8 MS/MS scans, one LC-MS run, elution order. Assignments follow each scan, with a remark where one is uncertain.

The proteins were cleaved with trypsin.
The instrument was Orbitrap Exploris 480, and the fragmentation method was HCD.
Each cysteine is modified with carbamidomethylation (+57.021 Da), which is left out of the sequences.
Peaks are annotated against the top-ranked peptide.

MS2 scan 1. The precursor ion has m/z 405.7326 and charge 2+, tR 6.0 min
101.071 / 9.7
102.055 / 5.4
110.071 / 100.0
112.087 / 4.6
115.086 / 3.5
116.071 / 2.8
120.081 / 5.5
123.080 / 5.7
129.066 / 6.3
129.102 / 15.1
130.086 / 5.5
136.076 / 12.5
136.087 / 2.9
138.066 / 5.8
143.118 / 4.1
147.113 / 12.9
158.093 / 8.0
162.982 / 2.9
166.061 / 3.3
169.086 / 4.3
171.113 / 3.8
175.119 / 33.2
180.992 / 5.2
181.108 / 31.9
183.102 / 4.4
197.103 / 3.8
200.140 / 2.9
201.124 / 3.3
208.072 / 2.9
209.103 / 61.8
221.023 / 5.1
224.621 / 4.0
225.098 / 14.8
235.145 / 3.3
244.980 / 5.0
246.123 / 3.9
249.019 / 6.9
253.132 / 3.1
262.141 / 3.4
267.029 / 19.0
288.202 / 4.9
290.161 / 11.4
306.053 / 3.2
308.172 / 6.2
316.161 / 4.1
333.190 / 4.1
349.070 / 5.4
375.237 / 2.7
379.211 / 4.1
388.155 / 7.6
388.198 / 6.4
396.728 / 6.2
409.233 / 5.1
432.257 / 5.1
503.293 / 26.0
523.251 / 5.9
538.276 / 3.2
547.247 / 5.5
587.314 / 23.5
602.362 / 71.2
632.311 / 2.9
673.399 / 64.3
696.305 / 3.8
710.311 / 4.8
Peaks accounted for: y1 +R (175.119), y4 +KQ(+0.98)A (503.293), y5 +V (602.362), y6 +A (673.399), b2 +HA (209.103), b3 +V (308.172), y1-NH3 (158.093), b3-H2O (290.161), a2 (181.108), precursor-H2O++ (396.728), AV-CO internal (143.118), AV internal (171.113), H immonium (110.071), R-NH3 immonium (112.087)
Putative peptide: HAVKQ(+0.98)AR (tentative, 40%)

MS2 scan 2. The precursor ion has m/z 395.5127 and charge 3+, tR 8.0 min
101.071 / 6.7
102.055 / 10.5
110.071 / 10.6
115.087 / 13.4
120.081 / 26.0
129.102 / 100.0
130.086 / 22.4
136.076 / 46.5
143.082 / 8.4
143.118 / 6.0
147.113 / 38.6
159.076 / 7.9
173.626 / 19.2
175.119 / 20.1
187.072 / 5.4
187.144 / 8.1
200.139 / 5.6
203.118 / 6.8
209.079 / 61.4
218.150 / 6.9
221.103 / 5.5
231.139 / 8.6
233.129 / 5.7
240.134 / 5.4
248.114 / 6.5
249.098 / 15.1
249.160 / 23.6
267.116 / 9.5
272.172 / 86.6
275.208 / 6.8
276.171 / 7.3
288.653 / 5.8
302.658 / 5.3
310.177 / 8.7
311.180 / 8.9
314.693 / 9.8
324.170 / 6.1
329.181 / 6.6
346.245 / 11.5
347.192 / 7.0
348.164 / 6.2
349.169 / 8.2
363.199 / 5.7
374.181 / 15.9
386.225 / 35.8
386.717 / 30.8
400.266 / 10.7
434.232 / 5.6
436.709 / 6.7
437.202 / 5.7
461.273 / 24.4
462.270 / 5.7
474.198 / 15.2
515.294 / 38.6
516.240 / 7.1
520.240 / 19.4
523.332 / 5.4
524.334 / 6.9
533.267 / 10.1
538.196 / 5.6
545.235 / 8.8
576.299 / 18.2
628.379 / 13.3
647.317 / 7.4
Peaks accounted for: y1 +K (147.113), y2 +K (275.208), y3 +A (346.245), y3++ (173.626), y4 +D (461.273), y4++ (231.139), y5 +D (576.299), y5++ (288.653), y6++ +A (324.170), b4 (538.196), y1-H2O (129.102), y1-NH3 (130.086), y8-H2O++ (436.709), y8-NH3++ (437.202), b4-CH4SO (474.198), b5-CH4SO (545.235), a2 (267.116), precursor-CH4SO+++ (374.181), Q immonium (101.071), F immonium (120.081)
Putative peptide: M(+15.99)FQN(+0.98)ADDAKK (tentative, 55%); M(+15.99)FQ(+0.98)NADDAKK (tentative, 45%)
The site of the modification is ambiguous.
From protein: Glutamine synthetase (glnA, D6AXW4); Location: 1-10

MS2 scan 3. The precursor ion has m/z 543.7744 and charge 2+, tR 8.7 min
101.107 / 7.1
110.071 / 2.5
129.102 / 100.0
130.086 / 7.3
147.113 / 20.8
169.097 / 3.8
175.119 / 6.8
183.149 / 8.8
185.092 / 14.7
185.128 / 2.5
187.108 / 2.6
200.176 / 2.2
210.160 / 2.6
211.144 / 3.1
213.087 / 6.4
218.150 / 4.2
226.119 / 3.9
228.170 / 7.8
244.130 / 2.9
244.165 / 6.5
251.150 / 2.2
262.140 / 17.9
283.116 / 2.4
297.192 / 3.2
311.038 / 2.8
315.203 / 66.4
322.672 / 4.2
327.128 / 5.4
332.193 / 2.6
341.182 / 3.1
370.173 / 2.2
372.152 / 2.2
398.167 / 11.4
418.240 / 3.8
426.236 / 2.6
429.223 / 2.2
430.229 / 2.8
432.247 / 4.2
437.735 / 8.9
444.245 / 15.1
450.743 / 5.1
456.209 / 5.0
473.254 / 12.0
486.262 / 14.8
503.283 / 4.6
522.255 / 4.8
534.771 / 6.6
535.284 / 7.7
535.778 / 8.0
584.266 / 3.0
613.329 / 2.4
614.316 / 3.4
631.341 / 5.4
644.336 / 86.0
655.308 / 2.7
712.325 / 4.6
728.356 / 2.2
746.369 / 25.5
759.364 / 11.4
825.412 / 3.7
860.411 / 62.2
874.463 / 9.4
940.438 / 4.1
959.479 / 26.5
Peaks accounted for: y1 +K (147.113), y2 +D (262.140), y4 +GI (432.247), y5 +A (503.283), y6 +Q (631.341), y7 +D (746.369), y8 +K (874.463), y8++ (437.735), y9++ +A (473.254), b2 +(+26.02)-DA (213.087), b3 +K (341.182), b4 +D (456.209), b5 +Q (584.266), b6 +A (655.308), b7 +G (712.325), b8 +I (825.412), b9 +D (940.438), y1-H2O (129.102), y1-NH3 (130.086), y2-H2O (244.130), y6-H2O (613.329), y6-NH3 (614.316), y7-H2O (728.356), y8-NH3++ (429.223), a2 (185.092), precursor-H2O++ (534.771), DQAG internal (372.152), K immonium (101.107)
Putative peptide: (+26.02)-DAKDQAGIDK (fair, 80%)

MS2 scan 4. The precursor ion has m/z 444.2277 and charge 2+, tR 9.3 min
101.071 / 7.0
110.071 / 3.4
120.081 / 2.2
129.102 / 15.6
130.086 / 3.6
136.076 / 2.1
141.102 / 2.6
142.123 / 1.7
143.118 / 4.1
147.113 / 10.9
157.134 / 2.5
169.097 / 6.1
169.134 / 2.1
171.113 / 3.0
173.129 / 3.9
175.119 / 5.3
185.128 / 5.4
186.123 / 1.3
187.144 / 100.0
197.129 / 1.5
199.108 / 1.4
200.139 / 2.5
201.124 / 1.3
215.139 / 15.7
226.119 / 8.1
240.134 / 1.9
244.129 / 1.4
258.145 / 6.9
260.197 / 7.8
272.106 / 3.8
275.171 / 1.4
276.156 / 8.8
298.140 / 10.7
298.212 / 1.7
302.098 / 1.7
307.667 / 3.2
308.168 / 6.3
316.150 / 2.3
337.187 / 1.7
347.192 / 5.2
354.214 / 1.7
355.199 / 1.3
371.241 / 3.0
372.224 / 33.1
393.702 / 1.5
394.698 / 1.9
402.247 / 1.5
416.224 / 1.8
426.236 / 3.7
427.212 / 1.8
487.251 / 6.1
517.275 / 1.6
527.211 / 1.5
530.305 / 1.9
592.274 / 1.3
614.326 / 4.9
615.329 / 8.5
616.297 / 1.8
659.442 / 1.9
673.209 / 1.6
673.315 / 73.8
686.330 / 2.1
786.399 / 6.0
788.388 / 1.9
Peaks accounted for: y1 +K (147.113), y2 +Q (275.171), y3 +P (372.224), y4 +N(+0.98) (487.251), y4++ (244.129), y5 +E (616.297), y6 +G (673.315), y7 +L (786.399), y7++ (393.702), b2 +TL (215.139), y1-H2O (129.102), y1-NH3 (130.086), y2-NH3 (258.145), y3-H2O (354.214), y3-NH3 (355.199), b2-H2O (197.129), a2 (187.144), LG-CO internal (143.118), LG internal (171.113), PQ internal (226.119), GEN(+0.98) internal (302.098), Q immonium (101.071)
Putative peptide: TLGEN(+0.98)PQK (firm, 99%)
Monoisotopic mass: 886.4396 Da; Share of listed intensity explained: 69%; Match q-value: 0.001; From protein: Adenosylhomocysteinase (ahcY, A0AA37BWN3); Location: 186-193

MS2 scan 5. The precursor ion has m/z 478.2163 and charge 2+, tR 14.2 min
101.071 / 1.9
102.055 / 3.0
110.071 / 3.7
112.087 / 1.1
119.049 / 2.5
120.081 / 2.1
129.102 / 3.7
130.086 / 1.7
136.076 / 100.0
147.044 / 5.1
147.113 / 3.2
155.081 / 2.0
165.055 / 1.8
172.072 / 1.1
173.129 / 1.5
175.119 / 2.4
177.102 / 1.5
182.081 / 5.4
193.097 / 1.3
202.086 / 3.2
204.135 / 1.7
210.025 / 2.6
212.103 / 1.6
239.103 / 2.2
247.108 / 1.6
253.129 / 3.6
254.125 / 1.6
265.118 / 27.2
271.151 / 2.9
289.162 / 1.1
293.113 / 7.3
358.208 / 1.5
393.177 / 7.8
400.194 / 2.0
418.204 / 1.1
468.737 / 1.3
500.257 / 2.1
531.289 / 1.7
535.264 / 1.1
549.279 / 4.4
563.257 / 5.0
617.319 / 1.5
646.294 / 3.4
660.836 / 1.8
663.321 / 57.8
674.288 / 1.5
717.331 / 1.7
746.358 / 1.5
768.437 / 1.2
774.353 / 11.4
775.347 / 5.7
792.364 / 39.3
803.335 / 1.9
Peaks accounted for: y1 +Y (182.081), y2 +G (239.103), y4 +PG (393.177), y5 +R (549.279), y6 +N (663.321), y7 +E (792.364), b2 +YE (293.113), b4 +NR (563.257), b6 +PG (717.331), b7 +G (774.353), y6-NH3 (646.294), a2 (265.118), a4 (535.264), a7 (746.358), PG internal (155.081), PGG internal (212.103), NR internal (271.151), ENR internal (400.194), E immonium (102.055), R-NH3 immonium (112.087), Y immonium (136.076)
Putative peptide: YENRPGGY (firm, 99%)
Monoisotopic mass: 954.4195 Da; Share of listed intensity explained: 80%; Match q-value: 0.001

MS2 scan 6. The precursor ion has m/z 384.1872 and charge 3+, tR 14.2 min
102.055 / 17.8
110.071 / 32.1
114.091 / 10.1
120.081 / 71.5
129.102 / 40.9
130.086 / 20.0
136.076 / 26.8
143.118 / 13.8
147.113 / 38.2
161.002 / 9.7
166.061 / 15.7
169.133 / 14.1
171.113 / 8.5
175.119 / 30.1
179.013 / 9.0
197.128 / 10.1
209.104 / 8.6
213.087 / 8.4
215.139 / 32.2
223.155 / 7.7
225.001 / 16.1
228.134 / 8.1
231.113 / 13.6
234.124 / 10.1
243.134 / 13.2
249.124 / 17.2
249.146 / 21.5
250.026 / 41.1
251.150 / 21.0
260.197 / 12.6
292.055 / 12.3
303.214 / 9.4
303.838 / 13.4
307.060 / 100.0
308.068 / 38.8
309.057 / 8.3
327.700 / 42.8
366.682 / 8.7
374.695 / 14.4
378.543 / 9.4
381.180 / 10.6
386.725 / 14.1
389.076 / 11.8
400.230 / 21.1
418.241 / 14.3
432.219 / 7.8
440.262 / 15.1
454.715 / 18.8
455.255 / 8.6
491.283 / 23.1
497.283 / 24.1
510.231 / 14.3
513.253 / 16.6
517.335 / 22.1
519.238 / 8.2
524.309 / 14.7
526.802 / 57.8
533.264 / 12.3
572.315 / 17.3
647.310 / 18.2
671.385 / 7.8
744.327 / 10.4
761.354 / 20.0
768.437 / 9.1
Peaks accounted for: y1 +K (147.113), y2 +R (303.214), y3 +N(+0.98) (418.241), y4 +D (533.264), y5 +N (647.310), y6 +N (761.354), y6++ (381.180), y7++ +F (454.715), y8++ +E (519.238), b2 +LE (243.134), y1-H2O (129.102), y1-NH3 (130.086), y3-H2O (400.230), y6-NH3 (744.327), y8-H2O++ (510.231), a2 (215.139), E immonium (102.055), F immonium (120.081)
Putative peptide: LEFNNDN(+0.98)RK (firm, 99%)
Monoisotopic mass: 1149.5415 Da; Share of listed intensity explained: 31%; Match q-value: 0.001

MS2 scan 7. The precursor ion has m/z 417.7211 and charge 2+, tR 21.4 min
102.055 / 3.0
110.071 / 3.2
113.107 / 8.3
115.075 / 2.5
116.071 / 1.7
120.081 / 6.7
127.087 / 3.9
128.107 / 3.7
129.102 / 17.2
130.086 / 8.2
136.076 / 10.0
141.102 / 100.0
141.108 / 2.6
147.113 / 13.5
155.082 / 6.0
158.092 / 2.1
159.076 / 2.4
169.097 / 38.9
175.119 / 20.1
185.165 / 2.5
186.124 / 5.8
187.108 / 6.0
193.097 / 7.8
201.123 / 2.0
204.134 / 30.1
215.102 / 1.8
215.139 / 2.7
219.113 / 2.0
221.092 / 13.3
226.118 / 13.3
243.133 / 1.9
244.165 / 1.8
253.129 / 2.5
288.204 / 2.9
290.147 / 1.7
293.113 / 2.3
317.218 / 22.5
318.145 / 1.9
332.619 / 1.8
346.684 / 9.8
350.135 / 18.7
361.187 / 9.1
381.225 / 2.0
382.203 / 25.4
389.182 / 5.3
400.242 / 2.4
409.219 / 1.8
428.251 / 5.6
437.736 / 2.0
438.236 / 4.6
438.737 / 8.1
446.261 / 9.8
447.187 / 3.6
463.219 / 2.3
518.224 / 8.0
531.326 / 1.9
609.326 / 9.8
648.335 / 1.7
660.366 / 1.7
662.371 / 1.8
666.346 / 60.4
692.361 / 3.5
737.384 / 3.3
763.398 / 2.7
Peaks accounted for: y1 +K (147.113), y2 +G (204.134), y3 +L (317.218), y4 +E (446.261), y5 +Y (609.326), y6 +G (666.346), y7 +A (737.384), b2 +(+26.02)-AA (169.097), b3 +G (226.118), b4 +Y (389.182), b5 +E (518.224), y1-H2O (129.102), y1-NH3 (130.086), y2-H2O (186.124), y2-NH3 (187.108), y4-H2O (428.251), y6-H2O (648.335), a2 (141.102), a4 (361.187), GY-CO internal (193.097), EL-CO internal (215.139), GY internal (221.092), EL internal (243.133), YE internal (293.113), GYE internal (350.135), GYEL internal (463.219), E immonium (102.055), Y immonium (136.076)
Putative peptide: (+26.02)-AAGYELGK (good, 85%)
Monoisotopic mass: 833.4283 Da; Share of listed intensity explained: 73%; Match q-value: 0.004

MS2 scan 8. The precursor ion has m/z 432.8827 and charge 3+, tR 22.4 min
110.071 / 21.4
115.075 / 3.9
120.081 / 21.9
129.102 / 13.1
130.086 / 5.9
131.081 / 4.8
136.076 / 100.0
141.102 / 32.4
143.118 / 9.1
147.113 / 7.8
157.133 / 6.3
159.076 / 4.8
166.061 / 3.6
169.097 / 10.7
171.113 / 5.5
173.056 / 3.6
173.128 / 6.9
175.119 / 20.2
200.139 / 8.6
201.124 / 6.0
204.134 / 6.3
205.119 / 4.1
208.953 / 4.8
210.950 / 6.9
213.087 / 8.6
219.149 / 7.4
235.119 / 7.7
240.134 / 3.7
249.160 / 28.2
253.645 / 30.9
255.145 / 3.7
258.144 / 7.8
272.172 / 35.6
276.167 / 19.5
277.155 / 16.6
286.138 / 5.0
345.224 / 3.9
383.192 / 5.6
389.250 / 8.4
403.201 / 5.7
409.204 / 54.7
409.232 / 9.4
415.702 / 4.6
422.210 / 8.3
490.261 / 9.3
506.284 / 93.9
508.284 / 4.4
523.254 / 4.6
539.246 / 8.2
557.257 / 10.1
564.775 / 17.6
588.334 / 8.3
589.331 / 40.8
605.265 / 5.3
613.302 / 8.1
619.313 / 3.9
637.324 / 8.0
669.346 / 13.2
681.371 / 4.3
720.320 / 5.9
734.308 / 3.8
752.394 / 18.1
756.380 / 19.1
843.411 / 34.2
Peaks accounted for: y1 +R (175.119), y2 +P (272.172), y3 +H (409.232), y3++ (205.119), y4 +P (506.284), y4++ (253.645), y5 +Y (669.346), y6 +S (756.380), y7 +S (843.411), y7++ (422.210), y10++ +N(+0.98)GL (564.775), y11++ +P (613.302), y11+++ (409.204), b2 +AP (169.097), y2-NH3 (255.145), b6-H2O (523.254), a2 (141.102), GL-CO internal (143.118), GL internal (171.113), N(+0.98)G internal (173.056), LS-CO internal (173.128), LS internal (201.124), PN(+0.98) internal (213.087), PH internal (235.119), GLS-H2O internal (240.134), GLS internal (258.144), N(+0.98)GL internal (286.138), PN(+0.98)GL internal (383.192), PN(+0.98)GLSS internal (557.257), H immonium (110.071), Y immonium (136.076)
Putative peptide: APN(+0.98)GLSSYPHPR (good, 95%)
Monoisotopic mass: 1295.6258 Da; Share of listed intensity explained: 66%; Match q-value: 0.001; From protein: Pyruvate dehydrogenase E1 component (aceE, A0AB37X8C8); Location: 185-196